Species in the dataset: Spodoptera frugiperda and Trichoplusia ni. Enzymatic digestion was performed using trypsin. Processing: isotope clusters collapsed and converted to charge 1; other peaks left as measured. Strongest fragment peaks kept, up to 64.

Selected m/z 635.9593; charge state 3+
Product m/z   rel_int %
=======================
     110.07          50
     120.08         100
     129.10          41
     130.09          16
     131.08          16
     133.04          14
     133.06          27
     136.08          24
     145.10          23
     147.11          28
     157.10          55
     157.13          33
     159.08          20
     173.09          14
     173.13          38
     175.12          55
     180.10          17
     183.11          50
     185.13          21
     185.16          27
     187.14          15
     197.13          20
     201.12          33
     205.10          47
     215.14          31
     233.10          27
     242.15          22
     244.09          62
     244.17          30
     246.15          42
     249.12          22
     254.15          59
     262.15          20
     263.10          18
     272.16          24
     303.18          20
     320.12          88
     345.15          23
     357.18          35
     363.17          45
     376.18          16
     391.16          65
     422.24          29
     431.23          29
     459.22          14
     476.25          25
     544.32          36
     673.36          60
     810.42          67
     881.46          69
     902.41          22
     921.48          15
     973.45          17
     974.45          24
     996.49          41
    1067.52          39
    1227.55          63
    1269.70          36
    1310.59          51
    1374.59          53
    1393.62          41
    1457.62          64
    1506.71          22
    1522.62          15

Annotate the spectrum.
175.12 = y1 +R | 303.18 = y2 +Q | 431.23 = y3 +Q | 544.32 = y4 +L | 673.36 = y5 +E | 810.42 = y6 +H | 881.46 = y7 +A | 996.49 = y8 +D | 1067.52 = y9 +A | 1227.55 = y10 +C[Carbamidomethyl] | 1374.59 = y11 +M[Oxidation] | 201.12 = b2 +LS | 272.16 = b3 +A | 1310.59 = y11-CH4SO | 183.11 = b2-H2O | 254.15 = b3-H2O | 1457.62 = b13-H2O | 173.13 = a2 | 244.17 = a3 | 110.07 = imm. H | 133.04 = imm. C(cam)

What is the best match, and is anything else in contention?
LSALM[Oxidation]M[Oxidation]C[Carbamidomethyl]ADAHELQQR - 0.99

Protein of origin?
WD repeat-containing protein 26 (LOC118264946, A0A9R0EHD4, Spodoptera frugiperda), residues 157 to 172; number of other genes with the same peptide: 1.

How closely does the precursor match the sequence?
The deviation from the calculated m/z of 635.9587 is +0.9 ppm.

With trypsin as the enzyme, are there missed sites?
Zero.

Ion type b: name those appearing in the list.
b2 and b3.